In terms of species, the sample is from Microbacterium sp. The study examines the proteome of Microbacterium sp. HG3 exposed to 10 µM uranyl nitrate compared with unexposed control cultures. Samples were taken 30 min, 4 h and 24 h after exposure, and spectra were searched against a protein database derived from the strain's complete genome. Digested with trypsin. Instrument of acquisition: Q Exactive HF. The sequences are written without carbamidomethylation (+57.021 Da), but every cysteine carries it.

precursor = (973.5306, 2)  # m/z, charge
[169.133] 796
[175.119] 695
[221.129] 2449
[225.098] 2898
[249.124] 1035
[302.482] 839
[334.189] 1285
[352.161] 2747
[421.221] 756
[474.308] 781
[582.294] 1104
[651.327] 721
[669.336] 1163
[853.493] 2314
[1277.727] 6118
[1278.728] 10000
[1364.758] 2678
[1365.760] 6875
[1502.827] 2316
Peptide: TFPVHSPVIDHIEVVTR (highly likely)
Modifications: none | Formula: C89H140N24O25 | Matched intensity: 48% | Cleavages seen: 6 of 16 | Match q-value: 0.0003 | Neutral mass: 1945.047 Da
Fragment ions: y1 = 175.119; y4 = 474.308; y7 = 853.493; y11 = 1277.727; y12 = 1364.758; b2 = 249.124; b6 = 669.336; b6-H2O = 651.327; a2 = 221.129; internal-HS = 225.098; internal-PVH = 334.189; internal-PVHS = 421.221